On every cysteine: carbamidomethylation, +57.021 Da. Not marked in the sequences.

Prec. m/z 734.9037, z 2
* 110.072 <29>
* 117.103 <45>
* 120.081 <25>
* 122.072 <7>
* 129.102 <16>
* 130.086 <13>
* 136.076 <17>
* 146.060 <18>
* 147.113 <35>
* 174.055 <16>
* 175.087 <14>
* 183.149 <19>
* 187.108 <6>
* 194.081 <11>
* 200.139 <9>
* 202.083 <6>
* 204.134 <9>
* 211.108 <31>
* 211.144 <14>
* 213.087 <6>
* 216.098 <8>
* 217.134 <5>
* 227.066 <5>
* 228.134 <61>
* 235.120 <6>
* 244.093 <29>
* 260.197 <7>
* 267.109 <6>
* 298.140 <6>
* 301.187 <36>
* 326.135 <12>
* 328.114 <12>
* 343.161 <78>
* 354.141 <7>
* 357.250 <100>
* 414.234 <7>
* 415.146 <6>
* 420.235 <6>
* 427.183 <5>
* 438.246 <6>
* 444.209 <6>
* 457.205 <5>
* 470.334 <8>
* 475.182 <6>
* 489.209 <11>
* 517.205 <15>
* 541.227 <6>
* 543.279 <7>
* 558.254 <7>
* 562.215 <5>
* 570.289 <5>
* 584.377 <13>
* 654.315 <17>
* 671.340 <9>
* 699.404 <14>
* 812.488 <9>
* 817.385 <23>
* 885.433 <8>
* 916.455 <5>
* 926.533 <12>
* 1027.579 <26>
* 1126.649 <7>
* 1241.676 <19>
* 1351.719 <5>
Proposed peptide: VQDVTNLDNIPIK
Assignment confidence: 99%
Modifications: none
Backbone bonds with an ion: 11 of 12
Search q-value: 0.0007
Neutral mass: 1467.793 Da
Order not shown by the fragments: V1-Q2
Explained peaks:
* 110.072 <29> ?
* 117.103 <45> ?
* 120.081 <25> ?
* 122.072 <7> ?
* 129.102 <16> y1-18
* 130.086 <13> y1-17
* 136.076 <17> ?
* 146.060 <18> ?
* 147.113 <35> y1
* 174.055 <16> ?
* 175.087 <14> ?
* 183.149 <19> internal-IP-28
* 187.108 <6> ?
* 194.081 <11> ?
* 200.139 <9> a2
* 202.083 <6> ?
* 204.134 <9> ?
* 211.108 <31> b2-17
* 211.144 <14> internal-IP
* 213.087 <6> ?
* 216.098 <8> internal-TN
* 217.134 <5> ?
* 227.066 <5> ?
* 228.134 <61> b2
* 235.120 <6> ?
* 244.093 <29> internal-QD
* 260.197 <7> y2
* 267.109 <6> ?
* 298.140 <6> ?
* 301.187 <36> ?
* 326.135 <12> b3-17
* 328.114 <12> ?
* 343.161 <78> b3
* 354.141 <7> ?
* 357.250 <100> y3
* 414.234 <7> ?
* 415.146 <6> ?
* 420.235 <6> ?
* 427.183 <5> ?
* 438.246 <6> ?
* 444.209 <6> internal-QDVT
* 457.205 <5> internal-NLDN
* 470.334 <8> y4
* 475.182 <6> ?
* 489.209 <11> ?
* 517.205 <15> ?
* 541.227 <6> ?
* 543.279 <7> b5
* 558.254 <7> ?
* 562.215 <5> ?
* 570.289 <5> ?
* 584.377 <13> y5
* 654.315 <17> ?
* 671.340 <9> ?
* 699.404 <14> y6
* 812.488 <9> y7
* 817.385 <23> ?
* 885.433 <8> b8
* 916.455 <5> ?
* 926.533 <12> y8
* 1027.579 <26> y9
* 1126.649 <7> y10
* 1241.676 <19> y11
* 1351.719 <5> y12-18

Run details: Organisms in this study: Spodoptera frugiperda and Trichoplusia ni. Recorded for this sample: strain: Sf21; material: cells; extract: tryptic peptides, high pH reversed-phase prefractionated; method: MaxQuant Andromeda peak list, HCD FTMS. The digestion used trypsin. The software merged each recognised isotope cluster into one peak at charge 1.